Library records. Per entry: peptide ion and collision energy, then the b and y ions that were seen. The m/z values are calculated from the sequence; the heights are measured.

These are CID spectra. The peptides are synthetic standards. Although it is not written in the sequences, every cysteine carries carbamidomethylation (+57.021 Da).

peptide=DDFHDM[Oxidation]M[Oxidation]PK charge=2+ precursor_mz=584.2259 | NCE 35
244.166  83 = y2+
391.201  28 = y3+
395.665  333 = y6++
469.199  999 = y7++
515.188  166 = b4+
526.712  305 = y8++
538.236  333 = y4+
630.215  305 = b5+
653.263  333 = y5+
777.251  28 = b6+
790.322  139 = y6+
924.286  83 = b7+

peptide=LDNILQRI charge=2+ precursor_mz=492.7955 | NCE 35
229.118  110 = b2+
288.203  170 = y2+
343.161  180 = b3+
378.740  80 = y6++
416.262  370 = y3+
427.248  320 = b7++
436.253  30 = y7++
456.245  330 = b4+
529.346  999 = y4+
569.329  150 = b5+
642.430  120 = y5+
697.388  80 = b6+
756.473  270 = y6+
853.489  60 = b7+
871.500  50 = y7+

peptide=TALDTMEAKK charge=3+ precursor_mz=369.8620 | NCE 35
173.092  100 = b2+
346.245  10 = y3+
354.191  50 = y6++
411.705  70 = y7++
468.247  999 = y8++
475.287  20 = y4+
503.766  120 = y9++
707.376  10 = y6+

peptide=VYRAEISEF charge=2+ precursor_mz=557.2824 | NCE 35
166.086  190 = y1+
263.139  40 = b2+
295.129  120 = y2+
366.706  20 = b6++
382.161  320 = y3+
410.222  40 = b7++
419.240  190 = b3+
426.217  10 = y7++
474.743  999 = b8++
490.277  50 = b4+
495.245  180 = y4+
507.748  40 = y8++
619.320  300 = b5+
624.288  30 = y5+
695.325  110 = y6+
732.404  969 = b6+
819.436  400 = b7+
851.426  110 = y7+
948.479  929 = b8+
1014.489  10 = y8+

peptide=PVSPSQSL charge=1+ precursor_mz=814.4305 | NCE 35
284.160  30 = b3+
347.193  30 = y3+
381.213  20 = b4+
434.225  40 = y4+
468.245  30 = b5+
531.277  999 = y5+
596.304  170 = b6+
618.309  609 = y6+
683.336  180 = b7+

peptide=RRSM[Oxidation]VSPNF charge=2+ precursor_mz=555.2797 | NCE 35
166.086  20 = y1+
280.129  20 = y2+
313.210  40 = b2+
367.192  30 = b6++
377.182  220 = y3+
400.242  20 = b3+
415.719  10 = b7++
464.214  230 = y4+
472.740  150 = b8++
477.229  10 = y8++
547.277  999 = b4+
646.345  30 = b5+
733.377  10 = b6+
797.350  20 = y7+

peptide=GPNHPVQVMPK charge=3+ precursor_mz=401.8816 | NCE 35
147.113  20 = y1+
155.081  50 = b2+
237.641  30 = y4++
244.166  160 = y2+
252.122  50 = b5++
301.656  220 = b6++
365.685  450 = b7++
375.206  150 = y3+
406.183  60 = b4+
415.219  90 = b8++
468.260  70 = y8++
474.274  490 = y4+
480.740  60 = b9++
525.282  999 = y9++
573.808  40 = y10++
602.333  440 = y5+
701.401  20 = y6+
730.363  40 = b7+
798.454  60 = y7+
829.432  20 = b8+

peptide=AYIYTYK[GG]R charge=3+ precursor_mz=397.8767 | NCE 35
175.119  20 = y1+
235.108  300 = b2+
290.664  30 = y3++
341.188  60 = y4++
348.192  60 = b3+
417.257  40 = y2+
422.719  280 = y5++
479.261  999 = y6++
511.255  10 = b4+
560.793  60 = y7++
580.320  100 = y3+
612.303  10 = b5+
681.368  130 = y4+
844.431  10 = y5+

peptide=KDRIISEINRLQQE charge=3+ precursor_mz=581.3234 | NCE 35
276.119  60 = y2+
313.703  20 = b5++
357.219  10 = b6++
404.178  30 = y3+
421.740  80 = b7++
478.282  140 = b8++
513.314  30 = b4+
515.270  20 = y8++
517.262  50 = y4+
535.304  40 = b9++
558.786  10 = y9++
613.354  130 = b10++
626.398  30 = b5+
669.896  150 = b11++
671.870  10 = y11++
673.363  30 = y5+
713.430  10 = b6+
733.926  999 = b12++
749.920  70 = y12++
787.406  140 = y6+
797.955  480 = b13++
807.434  160 = y13++
842.473  40 = b7+
900.490  20 = y7+